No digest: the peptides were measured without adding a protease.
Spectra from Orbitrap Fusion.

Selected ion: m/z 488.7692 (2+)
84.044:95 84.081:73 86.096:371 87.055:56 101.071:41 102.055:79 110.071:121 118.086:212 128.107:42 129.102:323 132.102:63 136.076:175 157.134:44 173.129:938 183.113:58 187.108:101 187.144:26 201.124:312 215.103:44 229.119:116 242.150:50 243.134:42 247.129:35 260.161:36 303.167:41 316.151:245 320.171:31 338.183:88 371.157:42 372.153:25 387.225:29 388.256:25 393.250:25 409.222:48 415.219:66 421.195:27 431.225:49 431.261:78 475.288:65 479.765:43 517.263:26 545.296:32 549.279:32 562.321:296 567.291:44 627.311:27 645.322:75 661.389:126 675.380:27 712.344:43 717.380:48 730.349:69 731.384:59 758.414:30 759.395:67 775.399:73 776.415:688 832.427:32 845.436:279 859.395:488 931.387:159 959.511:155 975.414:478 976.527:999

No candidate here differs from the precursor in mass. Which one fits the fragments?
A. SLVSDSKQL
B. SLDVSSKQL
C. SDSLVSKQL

Candidate B. Matched b and y ions stand at 9 for A, 12 for B and 6 for C.

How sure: confident
Peak assignments: y1 +L (132.102), y2 +Q (260.161), y3 +K (388.256), y4 +S (475.288), y5 +S (562.321), y6 +V (661.389), y7 +D (776.415), b2 +SL (201.124), b3 +D (316.151), b4 +V (415.219), b7 +SSK (717.380), b8 +Q (845.436), y2-18 (242.150), y2-17 (243.134), y5-17 (545.296), y7-17 (759.395), b2-18 (183.113), a2 (173.129), a4 (387.225), p-18^2+ (479.765), p (976.527), int VS (187.108), int DV (215.103), int LD (229.119), int SSK (303.167), int SSKQ (431.225), immonium Q-17 (84.044), immonium K-17 (84.081), immonium L/I (86.096), immonium Q (101.071)